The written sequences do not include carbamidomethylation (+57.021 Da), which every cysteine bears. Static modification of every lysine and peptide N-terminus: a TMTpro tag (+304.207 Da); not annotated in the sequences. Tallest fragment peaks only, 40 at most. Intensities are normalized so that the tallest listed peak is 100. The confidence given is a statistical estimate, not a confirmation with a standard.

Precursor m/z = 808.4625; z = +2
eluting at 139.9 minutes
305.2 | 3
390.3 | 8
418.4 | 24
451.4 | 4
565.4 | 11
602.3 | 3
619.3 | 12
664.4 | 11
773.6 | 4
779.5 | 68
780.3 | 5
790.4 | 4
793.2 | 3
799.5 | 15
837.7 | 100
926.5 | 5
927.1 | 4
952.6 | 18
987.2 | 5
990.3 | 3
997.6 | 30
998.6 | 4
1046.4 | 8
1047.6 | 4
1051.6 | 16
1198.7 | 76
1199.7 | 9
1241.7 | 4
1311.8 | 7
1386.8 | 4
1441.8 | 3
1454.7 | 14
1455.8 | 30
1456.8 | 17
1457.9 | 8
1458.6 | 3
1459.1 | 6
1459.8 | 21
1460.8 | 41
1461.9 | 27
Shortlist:
  IFVDFAPFLSR, 99%
Mods: only the fixed ones; Molecular formula: C73[13C]7H119N15[15N]2O18; Theoretical neutral mass: 1614.9095 Da; Cleavages seen: 8 of 10; Termini: one end was not made by the enzyme; Stretches of unproven order: P7-F8, L9-S10
Annotation:
a1+ 390.3
b1+ 418.4
b2+ 565.4
y5-NH3+ 602.3
y5+ 619.3
b3+ 664.4
b4+ 779.5
b4+ M+1 780.3
parent-H2O++ 799.5
y7+ 837.7
b5+ 926.5
y8+ 952.6
b6+ 997.6
b6+ M+1 998.6
y9+ 1051.6
y10+ 1198.7
y10+ M+1 1199.7
b8+ 1241.7
b10+ 1441.8

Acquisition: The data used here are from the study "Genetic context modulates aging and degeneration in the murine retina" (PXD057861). The sample was sourced from Mus musculus. Proteomics part of a multi-omics study of retinal aging across nine genetically diverse mouse strains (C57BL/6J, 129S1/SvImJ, NZO/HlLtJ, WSB/EiJ, CAST/EiJ, PWK/PhJ, NOD/ShiLtJ, A/J, BALB/cJ) at 4, 12 and 18+ months in both sexes. Retinal samples were randomized into TMTpro 16-plex multiplexes with a pooled carrier channel, so each run mixes strains and ages. The sample: material: retina; mixed conditions: nine mouse strains at 4, 12 and 18 months, both sexes, plus pooled carrier channel. Digestion was done with trypsin. Setup: Orbitrap Eclipse, CID. Fragment tolerance: 0.5 m/z.